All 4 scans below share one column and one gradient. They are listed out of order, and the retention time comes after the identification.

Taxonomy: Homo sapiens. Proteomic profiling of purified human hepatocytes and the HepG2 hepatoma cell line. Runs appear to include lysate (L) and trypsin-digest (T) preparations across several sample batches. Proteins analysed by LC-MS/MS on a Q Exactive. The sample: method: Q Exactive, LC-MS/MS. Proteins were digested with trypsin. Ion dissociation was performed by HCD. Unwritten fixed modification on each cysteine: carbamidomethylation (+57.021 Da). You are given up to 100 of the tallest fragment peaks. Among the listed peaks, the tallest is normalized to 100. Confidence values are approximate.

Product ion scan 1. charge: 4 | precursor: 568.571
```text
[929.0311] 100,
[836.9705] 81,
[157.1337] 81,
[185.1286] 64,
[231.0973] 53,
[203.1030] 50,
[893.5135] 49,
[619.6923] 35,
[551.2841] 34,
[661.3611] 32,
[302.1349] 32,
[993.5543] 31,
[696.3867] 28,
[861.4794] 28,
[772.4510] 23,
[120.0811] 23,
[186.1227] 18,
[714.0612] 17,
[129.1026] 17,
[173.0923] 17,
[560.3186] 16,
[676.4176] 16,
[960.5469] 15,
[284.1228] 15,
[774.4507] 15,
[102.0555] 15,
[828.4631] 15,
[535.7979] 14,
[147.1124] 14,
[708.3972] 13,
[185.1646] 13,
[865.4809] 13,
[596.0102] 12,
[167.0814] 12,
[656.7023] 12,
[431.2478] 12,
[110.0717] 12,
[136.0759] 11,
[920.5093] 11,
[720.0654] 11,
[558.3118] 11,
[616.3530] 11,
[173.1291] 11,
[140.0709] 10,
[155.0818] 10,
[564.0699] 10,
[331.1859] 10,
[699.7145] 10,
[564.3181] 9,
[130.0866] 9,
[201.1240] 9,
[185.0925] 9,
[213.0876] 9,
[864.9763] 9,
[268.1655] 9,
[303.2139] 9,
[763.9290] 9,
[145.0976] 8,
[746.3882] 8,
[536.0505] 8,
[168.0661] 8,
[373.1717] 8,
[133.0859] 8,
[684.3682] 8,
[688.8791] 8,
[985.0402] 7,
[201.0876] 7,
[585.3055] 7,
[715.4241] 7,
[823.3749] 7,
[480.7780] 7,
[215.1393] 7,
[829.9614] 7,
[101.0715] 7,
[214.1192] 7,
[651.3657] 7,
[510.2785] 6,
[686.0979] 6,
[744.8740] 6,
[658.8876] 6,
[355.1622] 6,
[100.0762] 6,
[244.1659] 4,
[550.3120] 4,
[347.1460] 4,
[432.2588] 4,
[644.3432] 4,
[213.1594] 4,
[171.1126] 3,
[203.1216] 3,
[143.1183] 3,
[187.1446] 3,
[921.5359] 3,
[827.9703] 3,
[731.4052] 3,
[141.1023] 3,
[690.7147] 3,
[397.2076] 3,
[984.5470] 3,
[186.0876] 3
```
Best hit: IATEAIENIRTVVSLTQERK
Probability: 0.99
Competing matches: none in contention
Assignments: 101.0715 imm Q, 102.0555 imm E, 129.1026 y_1-18, 130.0866 y_1-17, 145.0976 int(AT-28), 147.1124 y_1, 155.0818 int(AT-18), 157.1337 a_2, 173.0923 int(AT), 173.1291 int(TV-28), 185.1286 b_2, 187.1446 int(LT-28), 201.0876 int(EA), 201.1240 int(TV), 203.1030 int(TE-28), 213.0876 int(TE-18), 215.1393 int(LT), 231.0973 int(TE), 268.1655 b_3-18, 284.1228 int(ATE-18), 302.1349 int(ATE), 303.2139 y_2, 331.1859 y_5(2+), 373.1717 int(ATEA), 397.2076 b_4-18, 431.2478 y_7(2+), 432.2588 y_3, 480.7780 y_8(2+), 558.3118 y_14(3+), 560.3186 y_4, 564.0699 p-18(4+), 564.3181 p-17(4+), 596.0102 y_15(3+), 619.6923 y_16(3+), 644.3432 y_5-17, 658.8876 y_11(2+), 661.3611 y_5, 696.3867 y_18(3+), 715.4241 y_12(2+), 720.0654 y_19(3+), 763.9290 y_13-17(2+), 772.4510 y_13(2+), 774.4507 y_6, 827.9703 y_14-18(2+), 828.4631 y_14-17(2+), 836.9705 y_14(2+), 861.4794 y_7, 893.5135 y_15(2+), 920.5093 b_17(2+), 929.0311 y_16(2+), 960.5469 y_8, 984.5470 y_17-18(2+), 985.0402 b_18(2+), 993.5543 y_17(2+)
Elution time: 164.3 minutes

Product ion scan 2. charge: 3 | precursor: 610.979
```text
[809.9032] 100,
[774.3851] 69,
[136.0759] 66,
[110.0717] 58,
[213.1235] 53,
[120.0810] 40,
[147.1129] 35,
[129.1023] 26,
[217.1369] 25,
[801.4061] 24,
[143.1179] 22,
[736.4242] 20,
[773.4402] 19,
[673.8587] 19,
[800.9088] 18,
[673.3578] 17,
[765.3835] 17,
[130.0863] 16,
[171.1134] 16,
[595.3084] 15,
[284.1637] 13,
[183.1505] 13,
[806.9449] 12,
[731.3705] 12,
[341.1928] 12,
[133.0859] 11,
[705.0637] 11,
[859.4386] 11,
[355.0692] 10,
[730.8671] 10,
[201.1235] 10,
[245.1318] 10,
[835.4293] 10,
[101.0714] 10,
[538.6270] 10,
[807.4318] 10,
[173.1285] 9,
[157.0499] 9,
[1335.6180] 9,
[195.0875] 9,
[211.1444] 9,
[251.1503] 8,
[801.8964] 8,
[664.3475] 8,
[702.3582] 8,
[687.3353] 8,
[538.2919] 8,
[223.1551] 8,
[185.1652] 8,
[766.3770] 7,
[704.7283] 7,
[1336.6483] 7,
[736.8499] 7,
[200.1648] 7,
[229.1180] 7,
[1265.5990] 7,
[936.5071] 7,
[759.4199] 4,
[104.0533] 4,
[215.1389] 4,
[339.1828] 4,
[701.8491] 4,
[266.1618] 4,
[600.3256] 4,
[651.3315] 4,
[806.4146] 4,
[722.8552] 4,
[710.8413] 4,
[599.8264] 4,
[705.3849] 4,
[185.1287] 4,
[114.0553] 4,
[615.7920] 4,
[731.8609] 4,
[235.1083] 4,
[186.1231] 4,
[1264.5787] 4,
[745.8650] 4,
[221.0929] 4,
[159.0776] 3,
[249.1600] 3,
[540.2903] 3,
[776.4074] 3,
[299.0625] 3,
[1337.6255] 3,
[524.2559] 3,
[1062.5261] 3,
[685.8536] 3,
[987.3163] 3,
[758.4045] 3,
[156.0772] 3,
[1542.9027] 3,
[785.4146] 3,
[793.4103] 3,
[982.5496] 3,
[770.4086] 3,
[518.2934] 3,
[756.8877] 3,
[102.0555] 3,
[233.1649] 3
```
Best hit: (ac)-AVASDFYLRYYVGHK
Probability: 0.99
Competing matches: none in contention
Assignments: 110.0717 imm H, 114.0553 b_1, 120.0810 imm F, 129.1023 y_1-18, 130.0863 y_1-17, 136.0759 imm Y, 143.1179 int(VA-28), 147.1129 y_1, 159.0776 int(AS), 171.1134 int(VA), 185.1287 a_2, 195.0875 int(GH), 213.1235 b_2, 266.1618 y_2-18, 284.1637 b_3, 341.1928 y_3, 518.2934 y_8(2+), 599.8264 y_9(2+), 600.3256 y_9(2+)+i, 673.3578 y_10(2+), 673.8587 y_10(2+)+i, 687.3353 b_11-18(2+), 730.8671 y_11(2+), 731.3705 y_11(2+)+i, 736.8499 b_12-18(2+), 745.8650 b_12(2+), 765.3835 b_13-18(2+), 766.3770 y_6, 774.3851 b_13(2+), 800.9088 y_13-18(2+), 801.4061 y_13-17(2+), 809.9032 y_13(2+), 859.4386 y_14(2+)
Elution time: 167.7 minutes

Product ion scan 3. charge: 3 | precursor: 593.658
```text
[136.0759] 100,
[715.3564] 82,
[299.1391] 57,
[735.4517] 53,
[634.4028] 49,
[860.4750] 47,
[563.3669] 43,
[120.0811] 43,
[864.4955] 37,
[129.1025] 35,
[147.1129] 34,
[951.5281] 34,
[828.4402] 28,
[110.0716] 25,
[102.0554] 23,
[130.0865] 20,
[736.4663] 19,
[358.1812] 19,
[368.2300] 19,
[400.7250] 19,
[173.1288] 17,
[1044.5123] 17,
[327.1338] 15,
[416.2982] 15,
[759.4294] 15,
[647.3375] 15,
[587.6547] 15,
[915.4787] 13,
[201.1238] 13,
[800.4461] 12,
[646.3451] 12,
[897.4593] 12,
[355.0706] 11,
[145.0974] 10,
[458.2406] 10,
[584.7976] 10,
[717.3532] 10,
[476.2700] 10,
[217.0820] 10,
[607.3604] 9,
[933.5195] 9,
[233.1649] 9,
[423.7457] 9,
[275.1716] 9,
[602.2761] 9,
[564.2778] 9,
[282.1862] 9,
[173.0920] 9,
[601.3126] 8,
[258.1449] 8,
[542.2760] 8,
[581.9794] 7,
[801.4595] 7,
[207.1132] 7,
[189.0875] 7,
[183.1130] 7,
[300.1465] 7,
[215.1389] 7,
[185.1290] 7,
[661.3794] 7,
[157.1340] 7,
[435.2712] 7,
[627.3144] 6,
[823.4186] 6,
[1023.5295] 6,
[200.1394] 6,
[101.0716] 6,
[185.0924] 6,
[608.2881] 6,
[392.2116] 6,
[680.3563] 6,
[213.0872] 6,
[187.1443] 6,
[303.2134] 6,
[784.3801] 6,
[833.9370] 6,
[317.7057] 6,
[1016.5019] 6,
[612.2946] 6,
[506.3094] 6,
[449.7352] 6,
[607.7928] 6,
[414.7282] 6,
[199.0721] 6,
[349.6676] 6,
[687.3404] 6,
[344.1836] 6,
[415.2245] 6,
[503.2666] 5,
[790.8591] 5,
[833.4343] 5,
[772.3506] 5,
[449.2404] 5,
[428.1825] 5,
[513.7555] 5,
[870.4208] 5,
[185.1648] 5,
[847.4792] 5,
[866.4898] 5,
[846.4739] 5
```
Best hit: IAREMNLSETAFIRK
Probability: 0.99
Competing matches: none in contention
Assignments: 102.0554 imm E, 120.0811 imm F, 129.1025 y_1-18, 130.0865 y_1-17, 145.0974 int(TA-28), 147.1129 y_1, 157.1340 a_2, 173.0920 int(TA), 173.1288 int(LS-28), 183.1130 int(LS-18), 185.1290 b_2, 189.0875 int(SE-28), 199.0721 int(SE-18), 200.1394 y_3-17(2+), 201.1238 int(LS), 217.0820 int(SE), 282.1862 y_4(2+), 303.2134 y_2, 317.7057 y_5(2+), 349.6676 b_6-17(2+), 358.1812 b_6(2+), 368.2300 y_6(2+), 414.7282 b_7(2+), 416.2982 y_3, 423.7457 y_7-18(2+), 458.2406 b_8(2+), 476.2700 y_8(2+), 513.7555 b_9-18(2+), 563.3669 y_4, 564.2778 b_10-18(2+), 587.6547 p-18(3+), 601.3126 b_5, 634.4028 y_5, 646.3451 y_11-18(2+), 715.3564 b_6, 735.4517 y_6, 800.4461 a_7, 828.4402 b_7, 833.4343 y_14(2+), 833.9370 y_14(2+)+i, 864.4955 y_7, 897.4593 b_8-18, 915.4787 b_8, 933.5195 y_8-18, 951.5281 y_8, 1044.5123 b_9
Elution time: 104.9 minutes

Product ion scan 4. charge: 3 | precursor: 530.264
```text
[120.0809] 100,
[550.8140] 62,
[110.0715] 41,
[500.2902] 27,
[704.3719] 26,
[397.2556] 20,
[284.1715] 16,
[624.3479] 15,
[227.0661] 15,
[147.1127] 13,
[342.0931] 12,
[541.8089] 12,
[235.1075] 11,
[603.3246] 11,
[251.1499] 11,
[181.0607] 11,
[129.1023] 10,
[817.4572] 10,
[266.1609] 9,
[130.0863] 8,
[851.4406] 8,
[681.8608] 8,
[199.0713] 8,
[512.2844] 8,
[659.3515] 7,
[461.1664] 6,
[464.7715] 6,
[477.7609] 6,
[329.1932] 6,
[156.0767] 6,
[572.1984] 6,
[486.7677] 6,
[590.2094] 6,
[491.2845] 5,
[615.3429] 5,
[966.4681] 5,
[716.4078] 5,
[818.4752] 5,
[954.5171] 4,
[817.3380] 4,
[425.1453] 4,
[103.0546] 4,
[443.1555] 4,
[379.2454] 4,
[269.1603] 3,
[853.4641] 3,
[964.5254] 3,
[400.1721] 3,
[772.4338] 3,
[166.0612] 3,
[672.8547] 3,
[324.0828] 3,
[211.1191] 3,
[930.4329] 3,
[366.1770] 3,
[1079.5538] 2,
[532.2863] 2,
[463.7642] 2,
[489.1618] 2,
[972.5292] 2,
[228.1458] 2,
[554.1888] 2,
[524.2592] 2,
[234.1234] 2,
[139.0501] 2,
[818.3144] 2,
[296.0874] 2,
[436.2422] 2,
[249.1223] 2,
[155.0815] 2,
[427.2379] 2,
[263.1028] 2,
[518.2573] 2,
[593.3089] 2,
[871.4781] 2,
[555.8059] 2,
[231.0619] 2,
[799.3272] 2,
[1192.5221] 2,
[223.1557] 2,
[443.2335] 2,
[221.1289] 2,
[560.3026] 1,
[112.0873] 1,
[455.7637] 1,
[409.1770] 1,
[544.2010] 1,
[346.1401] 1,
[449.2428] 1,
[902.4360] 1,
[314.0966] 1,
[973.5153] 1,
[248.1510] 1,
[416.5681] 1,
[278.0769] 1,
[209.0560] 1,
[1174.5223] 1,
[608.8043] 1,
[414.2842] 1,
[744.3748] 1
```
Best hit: (pyro)-QDDFTARLFDIHK
Probability: 0.99
Competing matches: none in contention
Assignments: 110.0715 imm H, 112.0873 imm R-17, 120.0809 imm F, 129.1023 y_1-18, 130.0863 y_1-17, 147.1127 y_1, 199.0713 a_2, 209.0560 b_2-18, 221.1289 int(FT-28), 223.1557 int(IH-28), 227.0661 b_2, 228.1458 int(AR), 231.0619 int(DD), 235.1075 int(DF-28), 249.1223 int(FT), 251.1499 int(IH), 263.1028 int(DF), 266.1609 y_2-18, 284.1715 y_2, 314.0966 a_3, 324.0828 b_3-18, 329.1932 int(TAR), 342.0931 b_3, 366.1770 int(DIH), 379.2454 y_3-18, 397.2556 y_3, 400.1721 b_7-18(2+), 409.1770 b_7(2+), 416.5681 y_10(3+), 455.7637 y_7-18(2+), 461.1664 a_4, 464.7715 y_7(2+), 489.1618 b_4, 491.2845 y_8-18(2+), 500.2902 y_8(2+), 512.2844 y_4, 524.2592 p-18(3+), 532.2863 int(RLFD), 541.8089 y_9-18(2+), 550.8140 y_9(2+), 572.1984 b_5-18, 590.2094 b_5, 615.3429 y_10-18(2+), 624.3479 y_10(2+), 659.3515 y_5, 672.8547 y_11-18(2+), 681.8608 y_11(2+), 772.4338 y_6, 902.4360 a_8, 930.4329 b_8, 1174.5223 b_10-18, 1192.5221 b_10
Elution time: 163.8 minutes